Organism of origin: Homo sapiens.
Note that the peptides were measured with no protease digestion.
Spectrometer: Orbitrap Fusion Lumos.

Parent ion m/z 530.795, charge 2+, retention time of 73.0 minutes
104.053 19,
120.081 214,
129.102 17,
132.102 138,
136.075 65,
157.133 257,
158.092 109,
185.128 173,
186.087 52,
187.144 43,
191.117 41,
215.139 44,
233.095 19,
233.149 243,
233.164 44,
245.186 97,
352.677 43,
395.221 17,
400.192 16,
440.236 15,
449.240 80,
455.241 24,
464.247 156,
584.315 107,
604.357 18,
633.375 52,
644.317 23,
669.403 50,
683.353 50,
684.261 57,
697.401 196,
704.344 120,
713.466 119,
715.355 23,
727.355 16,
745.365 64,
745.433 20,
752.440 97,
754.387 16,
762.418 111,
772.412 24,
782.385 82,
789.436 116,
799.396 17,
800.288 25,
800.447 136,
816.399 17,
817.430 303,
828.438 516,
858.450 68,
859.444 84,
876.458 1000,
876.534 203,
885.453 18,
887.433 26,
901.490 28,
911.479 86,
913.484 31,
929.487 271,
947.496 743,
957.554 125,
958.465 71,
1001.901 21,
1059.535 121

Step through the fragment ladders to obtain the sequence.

For precursor m/z 530.795 and charge 2+: neutral mass 1059.575 Da.

Reading the y ions from the C-terminus, with water plus a proton (19.018) as the start:
y1 132.102: +113.084 = L/I
y2 233.149: +101.047 = T
y? 633.375: +400.226 = a gap, left open
y? 762.418: +129.043 = E
y? 876.458: +114.040 = N
y? 947.496: +71.038 = A
MH+ minus the last y ion: 113.09 = L/I

The b series goes from the N-terminus, and its starting value is a proton (1.007):
b2 185.128: +184.121 = a mass that would fit A + L/I
b? 584.315: +399.187 = a gap, left open
b? 697.401: +113.086 = L/I
b? 828.438: +131.037 = M
b? 929.487: +101.049 = T
The whole peptide (MH+ - H2O) lies 113.09 above the last b ion, matching L/I

Across the two ladders, b 584.315 to the complement of y 633.375: 156.10 = R

So the match is LANERLMTL, and its mass works out to 1059.575 Da. Note that the steps do not separate L from I.

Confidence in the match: very strong
Peak assignments: 104.053 [imm(M)]; 132.102 [y1]; 157.133 [a2]; 158.092 [internal AN-CO]; 185.128 [b2]; 186.087 [internal AN]; 215.139 [y2-H2O]; 233.095 [internal MT]; 233.149 [y2]; 400.192 [internal NER]; 584.315 [b5]; 633.375 [y5]; 669.403 [a6]; 697.401 [b6]; 762.418 [y6]; 800.447 [a7]; 828.438 [b7]; 858.450 [y7-H2O]; 876.458 [y7]; 901.490 [a8]; 911.479 [b8-H2O]; 929.487 [b8]; 947.496 [y8]